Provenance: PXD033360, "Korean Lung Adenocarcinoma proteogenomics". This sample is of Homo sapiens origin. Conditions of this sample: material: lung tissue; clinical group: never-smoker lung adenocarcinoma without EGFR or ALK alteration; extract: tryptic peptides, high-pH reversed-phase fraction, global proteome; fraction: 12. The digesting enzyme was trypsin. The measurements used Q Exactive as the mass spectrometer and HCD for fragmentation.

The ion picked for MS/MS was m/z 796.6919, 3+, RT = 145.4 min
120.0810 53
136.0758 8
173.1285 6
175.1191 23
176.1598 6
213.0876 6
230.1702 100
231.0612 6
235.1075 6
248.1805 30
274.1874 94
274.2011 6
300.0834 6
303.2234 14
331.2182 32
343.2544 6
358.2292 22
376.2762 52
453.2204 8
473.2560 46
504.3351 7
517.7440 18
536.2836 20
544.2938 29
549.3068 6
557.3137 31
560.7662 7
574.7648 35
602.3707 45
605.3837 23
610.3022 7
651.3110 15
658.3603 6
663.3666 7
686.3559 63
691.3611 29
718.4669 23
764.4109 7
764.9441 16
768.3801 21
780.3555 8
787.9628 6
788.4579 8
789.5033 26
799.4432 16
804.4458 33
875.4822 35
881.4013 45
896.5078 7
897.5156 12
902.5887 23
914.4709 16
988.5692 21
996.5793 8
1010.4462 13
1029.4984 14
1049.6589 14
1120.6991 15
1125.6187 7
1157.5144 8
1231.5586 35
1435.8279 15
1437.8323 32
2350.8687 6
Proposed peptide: [TMT6plex]-TPEELDDSDFETEDFDVR (99%)
PTMs: a TMT 6/10/11-plex tag on the N-terminus
Calculated mass: 2387.0492 Da
Cleavages seen: 14 of 17
Protein match: Catenin alpha-1 (CTNNA1, P35221)
Residues: 634-651
Organism: Homo sapiens
Order not shown by the fragments: P2-E3, S8-D9, F15-D16
Peak annotations: y_1 at 175.1191, y_2 at 274.1874, y_4 at 536.2836, y_5 at 651.3110, y_6 at 780.3555, y_7 at 881.4013, y_8 at 1010.4462, y_9 at 1157.5144, b_1 at 331.2182, b_3 at 557.3137, b_4 at 686.3559, b_5 at 799.4432, b_6 at 914.4709, b_7 at 1029.4984, b_9 at 1231.5586, a_1 at 303.2234, a_4 at 658.3603, immonium F at 120.0810, tag ion at 230.1702
Apparently also in the isolation window: [TMT6plex]-QDAFLALTQK[TMT6plex], charge 2, m/z 796.98; its peaks: y_1 at 376.2762, b_2 at 473.2560, y_2 at 504.3351, b_3 at 544.2938, y_3 at 605.3837, b_4 at 691.3611, y_4 at 718.4669, y_5 at 789.5033, b_5 at 804.4458, b_6 at 875.4822, y_6 at 902.5887, b_7 at 988.5692, y_7 at 1049.6589, y_8 at 1120.6991